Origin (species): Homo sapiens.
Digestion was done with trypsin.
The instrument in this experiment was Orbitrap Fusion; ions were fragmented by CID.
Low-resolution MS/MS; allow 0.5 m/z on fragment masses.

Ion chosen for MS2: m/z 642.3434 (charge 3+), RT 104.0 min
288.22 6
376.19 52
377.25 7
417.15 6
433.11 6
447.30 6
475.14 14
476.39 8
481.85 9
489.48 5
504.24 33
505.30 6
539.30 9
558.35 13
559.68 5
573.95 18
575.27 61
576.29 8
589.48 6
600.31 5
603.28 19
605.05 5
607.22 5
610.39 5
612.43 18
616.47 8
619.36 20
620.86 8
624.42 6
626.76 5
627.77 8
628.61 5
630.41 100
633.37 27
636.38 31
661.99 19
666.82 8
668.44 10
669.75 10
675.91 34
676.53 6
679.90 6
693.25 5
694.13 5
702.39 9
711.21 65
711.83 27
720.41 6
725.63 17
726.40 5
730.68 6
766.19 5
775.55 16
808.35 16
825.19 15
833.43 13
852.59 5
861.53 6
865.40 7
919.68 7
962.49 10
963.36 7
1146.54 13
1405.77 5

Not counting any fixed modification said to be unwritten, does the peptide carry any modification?
Yes. Modification list: a TMT 6/10/11-plex tag on the N-terminus, carbamidomethylation on C8 and a TMT 6/10/11-plex tag on K12.

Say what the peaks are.
m/z 288.22: y3++
m/z 376.19: y1
m/z 377.25: y1 M+1
m/z 481.85: b6++
m/z 504.24: y2
m/z 505.30: y2 M+1
m/z 539.30: b7++ or b3-H2O
m/z 558.35: y3-NH3
m/z 575.27: y3
m/z 576.29: y3 M+1
m/z 603.28: y8++
m/z 610.39: b8-H2O++
m/z 619.36: b8++
m/z 636.38: precursor-H2O+++
m/z 666.82: b9-H2O++
m/z 675.91: b9++
m/z 702.39: b10-H2O++ or b4-H2O
m/z 711.21: b10++
m/z 720.41: b4
m/z 775.55: b11++
m/z 833.43: b5
m/z 962.49: b6

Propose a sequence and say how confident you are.
[TMT6plex]-VNNYIEDC[Carbamidomethyl]IAQK[TMT6plex] [near certain, 99%]

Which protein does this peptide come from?
Vacuolar protein sorting-associated protein 33A (VPS33A, Q96AX1), residues 389 to 400.

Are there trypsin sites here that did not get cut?
None.

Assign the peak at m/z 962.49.
You are looking at b6 at m/z 962.49, which corresponds to the first 6 residues (VNNYIE), charge 1+.